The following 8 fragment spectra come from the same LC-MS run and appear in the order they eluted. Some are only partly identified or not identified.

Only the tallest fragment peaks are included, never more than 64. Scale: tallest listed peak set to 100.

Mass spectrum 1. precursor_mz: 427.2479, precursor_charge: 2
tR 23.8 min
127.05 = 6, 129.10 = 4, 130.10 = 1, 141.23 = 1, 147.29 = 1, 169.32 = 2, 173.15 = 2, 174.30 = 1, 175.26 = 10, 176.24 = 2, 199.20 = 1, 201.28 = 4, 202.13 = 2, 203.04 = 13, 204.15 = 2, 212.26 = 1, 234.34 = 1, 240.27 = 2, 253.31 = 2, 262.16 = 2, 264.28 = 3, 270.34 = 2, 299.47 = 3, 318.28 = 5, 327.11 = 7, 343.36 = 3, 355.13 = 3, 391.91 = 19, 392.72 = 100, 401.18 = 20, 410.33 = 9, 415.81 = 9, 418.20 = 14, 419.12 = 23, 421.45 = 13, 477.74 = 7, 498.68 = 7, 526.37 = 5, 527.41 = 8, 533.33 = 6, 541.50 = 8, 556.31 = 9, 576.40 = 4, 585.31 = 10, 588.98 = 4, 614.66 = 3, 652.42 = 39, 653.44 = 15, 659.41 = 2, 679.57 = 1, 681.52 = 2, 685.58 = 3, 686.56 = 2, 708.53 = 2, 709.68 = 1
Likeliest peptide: APASPAAIR (0.40)
Annotation:
prec-NH3 2+ 419.12
y8 2+ 391.91
prec-H2O 2+ 418.20
y1 175.26
y5 527.41
b4 327.11
y5 2+ 264.28
y7 685.58
y7 2+ 343.36
y2-H2O 270.34
b2 169.32

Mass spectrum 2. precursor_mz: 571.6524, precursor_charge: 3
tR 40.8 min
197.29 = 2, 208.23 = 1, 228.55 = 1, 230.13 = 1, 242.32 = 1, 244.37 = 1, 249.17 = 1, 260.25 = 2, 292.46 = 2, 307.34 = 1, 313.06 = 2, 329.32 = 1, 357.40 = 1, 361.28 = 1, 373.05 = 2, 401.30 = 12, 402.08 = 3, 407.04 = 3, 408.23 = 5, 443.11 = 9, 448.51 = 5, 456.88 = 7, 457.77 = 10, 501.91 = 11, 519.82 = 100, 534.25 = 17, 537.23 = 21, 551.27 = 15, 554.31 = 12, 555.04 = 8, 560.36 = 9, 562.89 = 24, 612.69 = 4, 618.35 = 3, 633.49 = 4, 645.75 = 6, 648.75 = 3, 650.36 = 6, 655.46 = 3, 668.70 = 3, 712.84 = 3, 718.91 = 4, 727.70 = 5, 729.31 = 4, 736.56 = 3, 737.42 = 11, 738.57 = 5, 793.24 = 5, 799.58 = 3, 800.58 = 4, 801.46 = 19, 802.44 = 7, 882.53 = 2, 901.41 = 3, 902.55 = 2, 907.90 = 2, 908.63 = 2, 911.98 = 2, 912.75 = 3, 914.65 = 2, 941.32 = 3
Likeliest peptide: KIDQEGKIPVDTLEK (0.80)
Annotation:
y7 801.46
y7 2+ 401.30
y8 2+ 457.77
b10 2+ 555.04
b8 2+ 456.88
y7 isotope 802.44
b7 799.58
y13 2+ 736.56
y8 914.65

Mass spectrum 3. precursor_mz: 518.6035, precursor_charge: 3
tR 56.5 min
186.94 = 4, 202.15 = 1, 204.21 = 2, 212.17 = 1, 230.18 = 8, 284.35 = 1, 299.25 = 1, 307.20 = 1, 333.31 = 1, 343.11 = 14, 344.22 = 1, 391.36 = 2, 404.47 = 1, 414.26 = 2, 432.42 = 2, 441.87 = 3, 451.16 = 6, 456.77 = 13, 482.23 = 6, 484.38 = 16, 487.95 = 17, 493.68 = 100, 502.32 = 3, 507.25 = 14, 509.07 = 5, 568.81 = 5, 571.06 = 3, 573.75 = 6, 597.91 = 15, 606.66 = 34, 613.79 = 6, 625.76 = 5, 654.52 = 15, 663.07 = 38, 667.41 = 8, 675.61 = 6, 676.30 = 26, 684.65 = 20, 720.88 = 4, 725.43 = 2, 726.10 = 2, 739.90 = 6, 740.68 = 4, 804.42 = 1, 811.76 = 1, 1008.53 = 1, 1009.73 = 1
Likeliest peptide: NDIAAKYKELGFQG (0.99)
Monoisotopic mass: 1552.7886 Da | Cleavages seen: 6 of 13 | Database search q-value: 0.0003 | Order not shown by the fragments: N1-D2, A5-L10, G11-F12
Annotation:
b13 3+ 493.68
y12 2+ 663.07
y11 2+ 606.66
b12 2+ 676.30
b3 343.11
b2 230.18
b10 2+ 573.75
b13 2+ 739.90
y10 2+ 571.06
b4 414.26
y2 204.21

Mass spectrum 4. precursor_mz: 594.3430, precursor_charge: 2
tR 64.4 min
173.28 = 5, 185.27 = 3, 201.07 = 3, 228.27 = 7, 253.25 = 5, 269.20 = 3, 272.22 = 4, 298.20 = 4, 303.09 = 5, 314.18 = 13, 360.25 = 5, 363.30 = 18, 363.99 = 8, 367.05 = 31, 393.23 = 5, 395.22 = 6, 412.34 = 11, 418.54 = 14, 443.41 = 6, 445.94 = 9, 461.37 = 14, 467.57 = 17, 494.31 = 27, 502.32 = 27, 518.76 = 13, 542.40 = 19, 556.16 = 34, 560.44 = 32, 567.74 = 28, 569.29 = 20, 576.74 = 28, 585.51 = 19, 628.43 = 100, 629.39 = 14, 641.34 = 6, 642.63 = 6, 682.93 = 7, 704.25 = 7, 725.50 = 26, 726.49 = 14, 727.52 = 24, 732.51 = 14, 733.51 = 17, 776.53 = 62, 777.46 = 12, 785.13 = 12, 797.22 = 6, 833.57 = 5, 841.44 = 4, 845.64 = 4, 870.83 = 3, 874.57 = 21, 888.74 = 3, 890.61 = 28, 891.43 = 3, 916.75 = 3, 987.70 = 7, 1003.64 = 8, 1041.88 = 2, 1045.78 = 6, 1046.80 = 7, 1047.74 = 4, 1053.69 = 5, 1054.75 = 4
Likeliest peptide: SILFVPTSAPR (0.90)
Monoisotopic mass: 1186.6710 Da | Cleavages seen: 6 of 10 | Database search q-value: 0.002 | Order not shown by the fragments: S1-I2, P6-S8, P10-R11
Annotation:
y6 628.43
b5 560.44
y9 2+ 494.31
y7 727.52
y8 874.57
b5-H2O 542.40
prec-H2O 2+ 585.51
y6 isotope 629.39
b4 461.37
b3 314.18
y4-H2O 412.34
y9 987.70
b4-H2O 443.41
a2 173.28
b8 845.64
y2 272.22
b2 201.07

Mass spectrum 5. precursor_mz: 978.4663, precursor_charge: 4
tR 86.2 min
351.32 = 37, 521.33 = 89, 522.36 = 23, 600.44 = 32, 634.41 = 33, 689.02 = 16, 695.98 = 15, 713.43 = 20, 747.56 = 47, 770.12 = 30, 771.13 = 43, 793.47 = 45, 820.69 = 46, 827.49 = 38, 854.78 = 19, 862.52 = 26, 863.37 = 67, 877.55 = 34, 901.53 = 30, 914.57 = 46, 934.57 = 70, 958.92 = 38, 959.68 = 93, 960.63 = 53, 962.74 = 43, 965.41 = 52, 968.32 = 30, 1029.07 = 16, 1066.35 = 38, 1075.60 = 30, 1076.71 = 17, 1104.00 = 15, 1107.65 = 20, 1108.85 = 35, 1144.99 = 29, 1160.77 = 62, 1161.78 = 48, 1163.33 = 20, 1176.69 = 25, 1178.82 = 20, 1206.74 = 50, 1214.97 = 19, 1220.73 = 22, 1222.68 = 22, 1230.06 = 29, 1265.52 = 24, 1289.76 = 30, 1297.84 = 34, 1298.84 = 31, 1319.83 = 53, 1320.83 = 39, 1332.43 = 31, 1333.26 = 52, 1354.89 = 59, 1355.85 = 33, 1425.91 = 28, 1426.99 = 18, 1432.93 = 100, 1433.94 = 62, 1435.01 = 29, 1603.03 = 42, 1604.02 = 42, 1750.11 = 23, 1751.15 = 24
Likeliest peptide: not identified

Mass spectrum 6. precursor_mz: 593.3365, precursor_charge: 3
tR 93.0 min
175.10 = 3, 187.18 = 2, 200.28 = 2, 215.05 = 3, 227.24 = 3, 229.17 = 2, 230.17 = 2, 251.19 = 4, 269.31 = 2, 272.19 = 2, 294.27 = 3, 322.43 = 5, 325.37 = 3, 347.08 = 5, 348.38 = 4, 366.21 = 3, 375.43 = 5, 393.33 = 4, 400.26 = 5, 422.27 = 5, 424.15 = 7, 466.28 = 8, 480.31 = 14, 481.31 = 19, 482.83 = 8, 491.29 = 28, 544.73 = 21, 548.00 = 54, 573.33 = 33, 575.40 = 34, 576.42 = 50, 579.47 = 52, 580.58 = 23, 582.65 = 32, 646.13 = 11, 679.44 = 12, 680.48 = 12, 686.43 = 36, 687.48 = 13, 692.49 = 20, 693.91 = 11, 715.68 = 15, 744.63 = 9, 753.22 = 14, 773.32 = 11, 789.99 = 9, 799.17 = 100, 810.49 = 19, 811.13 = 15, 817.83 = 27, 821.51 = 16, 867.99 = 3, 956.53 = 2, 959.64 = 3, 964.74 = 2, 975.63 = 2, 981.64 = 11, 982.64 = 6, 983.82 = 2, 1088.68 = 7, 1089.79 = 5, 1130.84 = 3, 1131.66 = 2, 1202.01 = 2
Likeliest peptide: none found

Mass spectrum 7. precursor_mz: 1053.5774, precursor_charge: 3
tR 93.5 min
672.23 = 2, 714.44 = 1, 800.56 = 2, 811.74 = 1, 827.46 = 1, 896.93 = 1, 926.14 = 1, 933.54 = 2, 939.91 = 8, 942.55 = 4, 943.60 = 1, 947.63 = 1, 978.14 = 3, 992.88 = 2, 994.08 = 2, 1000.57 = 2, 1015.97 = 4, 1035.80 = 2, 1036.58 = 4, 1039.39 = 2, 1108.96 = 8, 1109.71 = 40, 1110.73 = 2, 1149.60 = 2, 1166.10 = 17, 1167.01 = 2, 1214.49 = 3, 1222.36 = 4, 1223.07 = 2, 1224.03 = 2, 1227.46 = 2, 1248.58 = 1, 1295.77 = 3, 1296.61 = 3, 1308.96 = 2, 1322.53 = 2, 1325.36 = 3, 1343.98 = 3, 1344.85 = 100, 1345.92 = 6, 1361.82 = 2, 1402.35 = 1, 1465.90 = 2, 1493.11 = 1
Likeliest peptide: DLDKPFLLPVESVYSIPGRGTVVTGTLER (0.90)
Monoisotopic mass: 3157.7023 Da | Cleavages seen: 5 of 28 | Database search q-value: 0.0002 | Order not shown by the fragments: D1-P5, V10-R29
Annotation:
y22 2+ 1166.10
y21 2+ 1108.96
b8 942.55
y23 2+ 1222.36
y24 2+ 1295.77
b9 1039.39
b8 isotope 943.60

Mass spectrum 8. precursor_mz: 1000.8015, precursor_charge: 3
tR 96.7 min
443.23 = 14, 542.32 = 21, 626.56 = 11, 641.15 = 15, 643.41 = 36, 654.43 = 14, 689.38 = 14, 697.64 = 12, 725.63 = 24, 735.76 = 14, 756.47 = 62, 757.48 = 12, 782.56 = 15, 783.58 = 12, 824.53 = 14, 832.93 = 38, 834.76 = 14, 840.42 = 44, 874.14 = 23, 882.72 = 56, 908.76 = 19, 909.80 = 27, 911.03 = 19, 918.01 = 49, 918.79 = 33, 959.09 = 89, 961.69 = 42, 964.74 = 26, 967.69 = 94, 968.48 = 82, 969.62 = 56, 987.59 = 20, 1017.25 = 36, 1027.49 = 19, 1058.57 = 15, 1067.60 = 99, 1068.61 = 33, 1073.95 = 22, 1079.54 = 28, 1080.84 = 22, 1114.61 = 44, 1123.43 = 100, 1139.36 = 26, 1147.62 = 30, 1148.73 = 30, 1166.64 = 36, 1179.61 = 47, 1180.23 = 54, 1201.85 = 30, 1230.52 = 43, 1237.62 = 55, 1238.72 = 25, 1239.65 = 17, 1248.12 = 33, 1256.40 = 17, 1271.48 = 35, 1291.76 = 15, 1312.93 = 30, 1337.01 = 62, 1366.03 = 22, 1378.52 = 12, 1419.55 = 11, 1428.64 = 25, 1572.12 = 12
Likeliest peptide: TGNPSHIGSIDPNC[+57.0215]DVVAVVQDAFEC[+57.0215]AK (0.90)
Monoisotopic mass: 2999.3753 Da | Cleavages seen: 9 of 27 | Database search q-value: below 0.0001 | Order not shown by the fragments: T1-I7, G8-D11, P12-V16, D22-A23, F24-K28
Annotation:
y9 1067.60
b19 2+ 967.69
y8 968.48
y8 isotope 969.62
b17 2+ 882.72
y11 1237.62
b18 2+ 918.01
y7 840.42
y17 2+ 961.69
b16 2+ 832.93
y10 1166.64
b20 2+ 1017.25
y9 isotope 1068.61
y21 2+ 1147.62
b11 1079.54
y11 isotope 1238.72
y5 654.43
b7-H2O 689.38

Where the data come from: Digested with trypsin. Fragment m/z values are accurate only to about 0.5.